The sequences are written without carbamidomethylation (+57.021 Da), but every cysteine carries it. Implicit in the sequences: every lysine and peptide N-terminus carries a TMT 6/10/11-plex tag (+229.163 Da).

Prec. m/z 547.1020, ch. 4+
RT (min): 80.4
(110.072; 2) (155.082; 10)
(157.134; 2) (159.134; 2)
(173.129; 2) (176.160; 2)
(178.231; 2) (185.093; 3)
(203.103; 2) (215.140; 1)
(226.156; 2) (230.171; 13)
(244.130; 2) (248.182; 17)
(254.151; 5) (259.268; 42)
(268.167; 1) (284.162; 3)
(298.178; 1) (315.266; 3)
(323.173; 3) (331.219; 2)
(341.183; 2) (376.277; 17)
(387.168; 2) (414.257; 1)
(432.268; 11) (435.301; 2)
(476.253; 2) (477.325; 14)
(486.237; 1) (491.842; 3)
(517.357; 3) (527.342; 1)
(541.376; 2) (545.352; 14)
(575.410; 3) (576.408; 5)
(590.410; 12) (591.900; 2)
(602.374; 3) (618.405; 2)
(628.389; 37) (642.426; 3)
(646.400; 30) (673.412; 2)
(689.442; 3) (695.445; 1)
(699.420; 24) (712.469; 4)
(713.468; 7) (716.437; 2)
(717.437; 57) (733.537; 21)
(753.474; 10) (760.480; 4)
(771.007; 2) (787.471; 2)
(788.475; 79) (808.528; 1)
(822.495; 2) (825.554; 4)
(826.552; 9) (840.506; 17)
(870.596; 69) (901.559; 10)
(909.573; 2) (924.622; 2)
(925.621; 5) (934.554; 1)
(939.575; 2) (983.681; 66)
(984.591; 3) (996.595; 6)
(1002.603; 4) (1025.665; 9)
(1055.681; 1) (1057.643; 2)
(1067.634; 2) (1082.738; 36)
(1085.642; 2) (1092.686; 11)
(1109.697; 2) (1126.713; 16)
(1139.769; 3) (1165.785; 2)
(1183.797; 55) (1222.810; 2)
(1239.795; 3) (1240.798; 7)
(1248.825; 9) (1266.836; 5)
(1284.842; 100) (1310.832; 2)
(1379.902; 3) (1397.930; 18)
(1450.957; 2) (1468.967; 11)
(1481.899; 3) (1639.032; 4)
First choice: TTLTAAITTVLHKK, 0.99
Modified residues: only the fixed ones
Molecular formula: C91[13C]12H180N21[15N]3O26
Theoretical neutral mass: 2184.3814 Da
Mass error: -1.2 ppm
Bond coverage: 12 of 13
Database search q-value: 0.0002
Protein match: Elongation factor Tu (tuf, P33166)
Location: 26-39
Precursor neutral mass: 2184.379 Da
Labelled peaks: 376.277 = y1, 733.537 = y2, 870.596 = y3, 983.681 = y4, 1183.797 = y6, 1284.842 = y7, 1397.930 = y8, 1468.967 = y9, 331.219 = b1, 432.268 = b2, 545.352 = b3, 646.400 = b4, 717.437 = b5, 788.475 = b6, 901.559 = b7, 1002.603 = b8, 1165.785 = y6-H2O, 1266.836 = y7-H2O, 1450.957 = y9-H2O, 414.257 = b2-H2O, 527.342 = b3-H2O, 628.389 = b4-H2O, 699.420 = b5-H2O, 984.591 = b8-H2O, 1085.642 = b9-H2O, 517.357 = a3, 618.405 = a4, 689.442 = a5, 760.480 = a6, 185.093 = int TT-H2O, 203.103 = int TT, 215.140 = int TL, 244.130 = int TAA, 110.072 = H immonium, 230.171 = tag ion

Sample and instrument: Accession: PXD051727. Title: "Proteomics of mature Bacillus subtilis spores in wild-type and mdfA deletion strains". The sample material stems from Bacillus subtilis PY79. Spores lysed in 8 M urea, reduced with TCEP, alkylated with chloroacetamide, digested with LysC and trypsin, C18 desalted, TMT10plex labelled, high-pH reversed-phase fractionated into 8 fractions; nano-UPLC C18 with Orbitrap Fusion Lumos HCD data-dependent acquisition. Protease for the digest: trypsin.